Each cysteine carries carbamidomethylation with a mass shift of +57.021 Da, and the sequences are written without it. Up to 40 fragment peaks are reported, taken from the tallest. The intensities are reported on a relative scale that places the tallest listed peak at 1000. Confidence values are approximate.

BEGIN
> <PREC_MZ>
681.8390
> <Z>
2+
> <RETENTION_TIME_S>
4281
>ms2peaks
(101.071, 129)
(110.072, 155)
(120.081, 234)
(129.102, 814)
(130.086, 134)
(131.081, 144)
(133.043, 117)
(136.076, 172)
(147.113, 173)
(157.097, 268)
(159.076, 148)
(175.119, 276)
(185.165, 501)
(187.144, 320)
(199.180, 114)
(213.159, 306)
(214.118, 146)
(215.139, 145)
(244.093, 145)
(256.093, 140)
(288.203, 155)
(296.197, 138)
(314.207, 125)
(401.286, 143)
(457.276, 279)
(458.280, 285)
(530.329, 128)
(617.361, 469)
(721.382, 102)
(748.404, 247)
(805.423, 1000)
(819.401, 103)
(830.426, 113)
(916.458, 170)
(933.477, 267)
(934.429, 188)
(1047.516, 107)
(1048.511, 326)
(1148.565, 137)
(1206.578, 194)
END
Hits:
- GVGTDQGMSEILR (99%)
PTMs: none | Theoretical neutral mass: 1361.6609 Da | Mass error: +1.9 ppm | Matched intensity: 56% | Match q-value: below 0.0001 | Protein's organism: Dicentrarchus labrax | Measured neutral mass: 1361.663 Da | Residues whose order the peaks leave open: G1-V2
Peak annotations: 805.423 (y7) | 129.102 (a2) | 617.361 (y5) | 1048.511 (y9) | 175.119 (y1) | 157.097 (b2) | 933.477 (y8) | 748.404 (y6) | 1206.578 (y11) | 916.458 (y8-NH3) | 288.203 (y2) | 159.076 (int(GT)) | 214.118 (b3) | 244.093 (int(DQ)) | 131.081 (int(GT-CO)) | 401.286 (y3) | 101.071 (Q immonium) | 530.329 (y4)

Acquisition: organism=Dicentrarchus labrax. The sample: material: liver; time: 85 days of feeding. The enzyme used for digestion was trypsin. Spectra from Q Exactive.